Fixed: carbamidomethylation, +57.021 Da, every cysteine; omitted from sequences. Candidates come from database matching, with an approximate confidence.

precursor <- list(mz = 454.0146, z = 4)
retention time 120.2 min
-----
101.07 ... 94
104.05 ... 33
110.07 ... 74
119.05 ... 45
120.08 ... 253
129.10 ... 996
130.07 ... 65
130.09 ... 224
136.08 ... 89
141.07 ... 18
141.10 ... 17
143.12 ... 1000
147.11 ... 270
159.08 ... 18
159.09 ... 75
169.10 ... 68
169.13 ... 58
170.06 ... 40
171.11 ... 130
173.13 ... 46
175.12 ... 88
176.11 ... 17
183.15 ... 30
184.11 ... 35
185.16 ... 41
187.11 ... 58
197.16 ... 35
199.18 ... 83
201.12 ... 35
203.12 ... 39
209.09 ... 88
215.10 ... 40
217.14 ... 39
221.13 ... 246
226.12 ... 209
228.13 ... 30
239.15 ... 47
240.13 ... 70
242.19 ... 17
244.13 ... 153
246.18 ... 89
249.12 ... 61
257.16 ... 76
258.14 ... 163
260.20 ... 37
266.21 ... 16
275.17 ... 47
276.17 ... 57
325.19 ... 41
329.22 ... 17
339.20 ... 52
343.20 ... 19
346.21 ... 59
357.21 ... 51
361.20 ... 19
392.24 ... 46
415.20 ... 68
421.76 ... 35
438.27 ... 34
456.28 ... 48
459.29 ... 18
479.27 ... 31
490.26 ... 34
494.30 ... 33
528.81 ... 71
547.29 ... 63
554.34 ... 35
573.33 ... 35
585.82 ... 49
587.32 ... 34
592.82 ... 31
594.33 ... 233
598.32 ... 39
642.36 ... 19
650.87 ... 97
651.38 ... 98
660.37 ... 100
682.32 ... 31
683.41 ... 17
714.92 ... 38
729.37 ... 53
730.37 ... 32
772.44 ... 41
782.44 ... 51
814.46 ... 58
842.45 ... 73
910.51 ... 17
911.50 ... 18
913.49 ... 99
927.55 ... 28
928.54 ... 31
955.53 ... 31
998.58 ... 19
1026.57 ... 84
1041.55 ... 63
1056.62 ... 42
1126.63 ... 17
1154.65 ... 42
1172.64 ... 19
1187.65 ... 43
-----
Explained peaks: [(147.11, "y1"), (275.17, "y2"), (346.21, "y3"), (459.29, "y4"), (573.33, "y5"), (421.76, "y7(2+)"), (479.27, "y8(2+)"), (1056.62, "y9"), (528.81, "y9(2+)"), (1187.65, "y10"), (594.33, "y10(2+)"), (650.87, "y11(2+)"), (714.92, "y12(2+)"), (772.44, "y13(2+)"), (171.11, "b2"), (129.10, "y1-H2O"), (130.09, "y1-NH3"), (257.16, "y2-H2O"), (258.14, "y2-NH3"), (585.82, "y10-NH3(2+)"), (642.36, "y11-NH3(2+)"), (143.12, "a2"), (242.19, "a3"), (343.20, "internal VDK"), (357.21, "internal DKI"), (456.28, "internal LVDK"), (101.07, "imm Q"), (104.05, "imm M"), (651.38, "y11(2+) isotope")]
Candidate sequences:
1) GLVDKIMVDRINLAQK [0.99]
Formula: C79H141N23O23S
Mass error: +0.1 ppm
Intensity explained: 51%
Cleavages seen: 13 of 15
Species: Homo sapiens
Measured neutral mass: 1812.029 Da
Order not shown by the fragments: G1-L2, R10-I11

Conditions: The sample was taken from Homo sapiens. The study profiles proteomes of primary human endothelial cells and fibroblasts activated with interleukin 1-beta, fractionated into secreted, cytoplasmic and nuclear proteins, to define cell type-specific inflammatory signatures. This dataset holds the cytoplasmic fraction of untreated (control) normal human dermal fibroblasts, with biological and technical replicates. Proteolysis was carried out with trypsin. Peptides were fragmented with HCD.